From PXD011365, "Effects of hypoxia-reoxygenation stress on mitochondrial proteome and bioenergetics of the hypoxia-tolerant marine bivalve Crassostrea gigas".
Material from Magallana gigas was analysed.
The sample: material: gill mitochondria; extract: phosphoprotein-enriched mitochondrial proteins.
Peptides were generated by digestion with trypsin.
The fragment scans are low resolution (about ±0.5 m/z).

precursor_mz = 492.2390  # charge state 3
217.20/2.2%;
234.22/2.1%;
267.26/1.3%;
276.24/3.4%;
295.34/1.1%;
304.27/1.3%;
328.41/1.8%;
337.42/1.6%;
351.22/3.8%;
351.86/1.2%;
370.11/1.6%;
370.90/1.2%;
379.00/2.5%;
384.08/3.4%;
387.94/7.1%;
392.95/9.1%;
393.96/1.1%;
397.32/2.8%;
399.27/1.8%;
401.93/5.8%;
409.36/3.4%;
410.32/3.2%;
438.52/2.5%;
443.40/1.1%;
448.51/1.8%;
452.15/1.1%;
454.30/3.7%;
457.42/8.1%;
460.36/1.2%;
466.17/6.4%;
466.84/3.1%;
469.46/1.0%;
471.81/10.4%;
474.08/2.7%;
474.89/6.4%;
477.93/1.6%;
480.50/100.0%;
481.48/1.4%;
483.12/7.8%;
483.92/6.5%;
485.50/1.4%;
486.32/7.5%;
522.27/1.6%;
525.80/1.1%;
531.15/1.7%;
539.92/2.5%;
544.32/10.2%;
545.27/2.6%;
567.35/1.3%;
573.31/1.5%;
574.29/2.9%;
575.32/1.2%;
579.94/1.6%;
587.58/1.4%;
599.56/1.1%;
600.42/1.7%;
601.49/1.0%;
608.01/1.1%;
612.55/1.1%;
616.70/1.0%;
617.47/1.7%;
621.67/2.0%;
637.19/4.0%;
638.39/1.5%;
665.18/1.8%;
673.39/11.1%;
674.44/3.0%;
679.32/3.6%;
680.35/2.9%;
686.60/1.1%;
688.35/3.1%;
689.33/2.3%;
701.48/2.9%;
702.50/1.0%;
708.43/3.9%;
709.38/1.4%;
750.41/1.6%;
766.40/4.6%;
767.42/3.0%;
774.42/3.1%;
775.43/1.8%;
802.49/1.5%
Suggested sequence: NKIEDTTEFYSK [0.99]
Elemental formula: C65H99N15O24; Calculated mass: 1473.6987 Da; Matched intensity: 19%; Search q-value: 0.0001; Neutral mass: 1473.695 Da
Ion assignments:
- 234.22: y2+
- 397.32: y3+
- 544.32: y4+
- 673.39: y5+
- 774.42: y6+
- 701.48: b6+
- 351.22: b6++
- 539.92: b9++
- 392.95: b7-H2O++
- 457.42: b8-H2O++ or a4+
- 545.27: y4+ isotope
- 674.44: y5+ isotope
- 702.50: b6+ isotope
- 775.43: y6+ isotope